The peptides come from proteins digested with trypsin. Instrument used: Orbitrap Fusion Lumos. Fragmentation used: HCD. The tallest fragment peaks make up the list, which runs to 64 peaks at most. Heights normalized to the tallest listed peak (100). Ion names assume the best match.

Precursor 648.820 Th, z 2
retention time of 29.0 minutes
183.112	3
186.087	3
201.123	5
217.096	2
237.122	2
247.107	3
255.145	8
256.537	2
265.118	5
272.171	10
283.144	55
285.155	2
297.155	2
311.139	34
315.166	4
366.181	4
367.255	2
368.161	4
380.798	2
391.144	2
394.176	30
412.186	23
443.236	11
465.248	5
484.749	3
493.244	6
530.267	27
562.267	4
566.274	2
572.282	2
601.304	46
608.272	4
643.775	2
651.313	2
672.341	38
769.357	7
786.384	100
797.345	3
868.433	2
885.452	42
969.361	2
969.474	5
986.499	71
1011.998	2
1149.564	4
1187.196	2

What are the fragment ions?
183.112	TV-H2O internal
186.087	NA internal
201.123	TV internal
237.122	YT-CO internal
247.107	YT-H2O internal
255.145	y2-NH3+
265.118	YT internal
272.171	y2+
283.144	a2+
285.155	VNA internal
297.155	TVN-H2O internal
311.139	b2+
315.166	TVN internal
394.176	b3-H2O+
412.186	b3+
443.236	y4+
484.749	y10-H2O++
493.244	b4-H2O+
530.267	y5+
566.274	y11-H2O++
601.304	y6+
608.272	b5-NH3+
672.341	y7+
769.357	y8-NH3+
786.384	y8+
868.433	y9-NH3+
885.452	y9+
969.474	y10-NH3+
986.499	y10+
1149.564	y11+

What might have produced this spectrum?
FYTVNAASGNPR, confident

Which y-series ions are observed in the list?
y2, y4, y5, y6, y7, y8, y9, y10 and y11.

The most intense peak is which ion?
The peak at m/z 786.384 is the ion y8+, which here means the last 8 residues (NAASGNPR), charge 1+.